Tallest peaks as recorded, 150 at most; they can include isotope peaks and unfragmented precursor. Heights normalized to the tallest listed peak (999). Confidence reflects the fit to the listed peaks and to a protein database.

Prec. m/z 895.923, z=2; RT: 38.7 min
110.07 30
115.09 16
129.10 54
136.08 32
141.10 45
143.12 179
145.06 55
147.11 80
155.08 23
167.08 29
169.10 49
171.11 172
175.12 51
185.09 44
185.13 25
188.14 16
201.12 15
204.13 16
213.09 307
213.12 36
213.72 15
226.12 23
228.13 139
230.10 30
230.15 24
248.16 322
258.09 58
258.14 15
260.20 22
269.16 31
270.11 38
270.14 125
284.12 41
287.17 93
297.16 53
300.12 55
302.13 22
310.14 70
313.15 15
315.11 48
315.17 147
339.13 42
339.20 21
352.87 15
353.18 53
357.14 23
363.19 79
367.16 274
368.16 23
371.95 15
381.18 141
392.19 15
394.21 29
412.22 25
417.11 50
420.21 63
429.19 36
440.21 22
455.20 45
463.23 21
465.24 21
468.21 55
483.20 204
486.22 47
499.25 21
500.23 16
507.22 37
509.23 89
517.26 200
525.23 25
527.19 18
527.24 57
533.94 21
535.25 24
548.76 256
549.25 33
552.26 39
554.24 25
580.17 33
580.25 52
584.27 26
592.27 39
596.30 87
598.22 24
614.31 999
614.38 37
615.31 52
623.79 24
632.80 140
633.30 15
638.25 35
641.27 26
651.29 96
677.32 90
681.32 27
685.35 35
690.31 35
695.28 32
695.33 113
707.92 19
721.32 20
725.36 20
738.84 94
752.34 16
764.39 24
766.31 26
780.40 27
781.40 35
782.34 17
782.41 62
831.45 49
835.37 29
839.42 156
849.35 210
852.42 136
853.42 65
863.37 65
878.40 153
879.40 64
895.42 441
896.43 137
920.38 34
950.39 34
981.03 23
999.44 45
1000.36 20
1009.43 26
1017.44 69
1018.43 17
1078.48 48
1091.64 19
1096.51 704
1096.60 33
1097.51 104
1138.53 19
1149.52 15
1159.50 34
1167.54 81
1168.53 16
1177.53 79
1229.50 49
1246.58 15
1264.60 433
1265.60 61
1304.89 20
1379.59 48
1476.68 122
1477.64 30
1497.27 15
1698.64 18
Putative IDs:
  GLGSPDPAPC[Carbamidomethyl]GPAPPGN[Deamidated]TK (0.99)
PTMs: carbamidomethylation on C10 and deamidation on N17
Elemental formula: C76H119N21O27S
Theoretical neutral mass: 1789.8305 Da
Bond coverage: 17 of 18
From protein: B-cell scaffold protein with ankyrin repeats (BANK1, Q8NDB2)
Position in protein: 9-27
Precursor neutral mass: 1789.831 Da
Residues whose order the peaks leave open: G1-L2
Peak assignments: 614.31 (y6), 1096.51 (y11), 1264.60 (y13), 248.16 (y2), 213.09 (int(PD)), 367.16 (int(PPGN[Deamidated])), 548.76 (y11^2), 483.20 (int(PAPC[Carbamidomethyl]G)), 517.26 (y5), 143.12 (a2), 171.11 (b2), 839.42 (y9), 315.17 (b4), 381.18 (int(PDPA)), 632.80 (y13^2), 228.13 (b3), 1476.68 (y15), 695.33 (b8), 1097.51 (y11 13C), 738.84 (y15^2), 287.17 (a4), 677.32 (b8-H2O), 509.23 (b6-H2O), 596.30 (y6-H2O), 1167.54 (y12), 147.11 (y1), 1177.53 (b13), 363.19 (y3), 310.14 (int(PDP)), 420.21 (y4), 782.41 (y8), 1265.60 (y13 13C), 258.09 (int(PC[Carbamidomethyl])), 527.24 (b6), 300.12 (int(SPD)), 468.21 (int(PPGN[Deamidated]T)), 145.06 (int(GS)), 129.10 (y1-H2O), 297.16 (b4-H2O), 580.25 (int(PAPC[Carbamidomethyl]GP)), 615.31 (y6 13C), 169.10 (int(PA)), 315.11 (int(PC[Carbamidomethyl]G)), 141.10 (int(PA-CO)), 185.09 (int(SP)), 284.12 (int(DPA)), 270.11 (int(PGN[Deamidated])), 690.31 (y14^2), 638.25 (int(PDPAPC[Carbamidomethyl])), 685.35 (y7), 549.25 (y11^2 13C), 230.10 (int(PC[Carbamidomethyl]-CO)), 394.21 (b5-H2O), 167.08 (int(SP-H2O)), 1009.43 (b11), 584.27 (y12^2), 412.22 (b5), 535.25 (int(PAPPGN[Deamidated])), 764.39 (y8-H2O), 230.15 (y2-H2O), 357.14 (int(GSPD)), 155.08 (int(GP)), 226.12 (int(GPA)), 368.16 (int(PPGN[Deamidated]) 13C), 499.25 (y5-H2O), 500.23 (y10^2), 1168.53 (y12 13C), 1149.52 (y12-H2O), 258.14 (int(LGS)), 1246.58 (y13-H2O), 633.30 (y13^2 13C)

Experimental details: The biological source of the sample is Homo sapiens. Sample conditions: clinical group: histologically normal; time: adult; material: B cells; extract: basic reversed-phase peptide fractionation; method: basic reversed-phase fractionation, LTQ Orbitrap Elite; fraction: 18. The peptides come from proteins digested with trypsin. Fragmentation: HCD.